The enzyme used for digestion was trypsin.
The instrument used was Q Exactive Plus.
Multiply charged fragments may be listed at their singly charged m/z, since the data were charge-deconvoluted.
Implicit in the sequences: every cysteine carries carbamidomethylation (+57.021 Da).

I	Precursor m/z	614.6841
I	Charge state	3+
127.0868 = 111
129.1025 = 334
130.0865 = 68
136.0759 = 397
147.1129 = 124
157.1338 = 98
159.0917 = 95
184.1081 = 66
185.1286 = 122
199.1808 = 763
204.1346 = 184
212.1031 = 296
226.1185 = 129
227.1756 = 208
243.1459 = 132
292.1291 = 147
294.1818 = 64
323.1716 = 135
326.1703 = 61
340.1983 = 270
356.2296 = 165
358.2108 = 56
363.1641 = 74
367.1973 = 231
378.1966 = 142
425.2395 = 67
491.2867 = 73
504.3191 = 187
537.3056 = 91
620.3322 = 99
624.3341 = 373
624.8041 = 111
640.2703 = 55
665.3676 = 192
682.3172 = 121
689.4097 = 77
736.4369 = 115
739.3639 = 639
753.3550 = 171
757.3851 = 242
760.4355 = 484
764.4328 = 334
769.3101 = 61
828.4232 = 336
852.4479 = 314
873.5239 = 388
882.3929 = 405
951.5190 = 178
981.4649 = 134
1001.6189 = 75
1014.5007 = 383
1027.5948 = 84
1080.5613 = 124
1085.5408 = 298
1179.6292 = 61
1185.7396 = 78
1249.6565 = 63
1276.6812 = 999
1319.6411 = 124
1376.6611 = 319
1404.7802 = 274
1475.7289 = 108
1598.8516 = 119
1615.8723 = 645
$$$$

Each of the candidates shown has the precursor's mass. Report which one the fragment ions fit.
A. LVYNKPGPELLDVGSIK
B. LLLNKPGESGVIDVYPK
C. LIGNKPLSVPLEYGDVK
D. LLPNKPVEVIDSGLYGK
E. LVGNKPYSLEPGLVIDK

LLPNKPVEVIDSGLYGK, choice D.

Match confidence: almost certain
Assigned peaks:
m/z 147.1129: y1
m/z 204.1346: y2
m/z 367.1973: y3
m/z 537.3056: y5
m/z 624.3341: y6
m/z 739.3639: y7
m/z 852.4479: y8
m/z 951.5190: y9
m/z 1080.5613: y10
m/z 1179.6292: y11
m/z 1276.6812: y12
m/z 1404.7802: y13
m/z 1615.8723: y15
m/z 227.1756: b2
m/z 129.1025: y1-H2O
m/z 130.0865: y1-NH3
m/z 1598.8516: y15-NH3
m/z 873.5239: b8-H2O
m/z 199.1808: a2
m/z 184.1081: internal PN-CO
m/z 212.1031: internal PN
m/z 243.1459: internal NK
m/z 326.1703: internal PVE
m/z 340.1983: internal PNK
m/z 425.2395: internal PVEV
m/z 665.3676: internal PNKPVE
m/z 136.0759: imm(Y)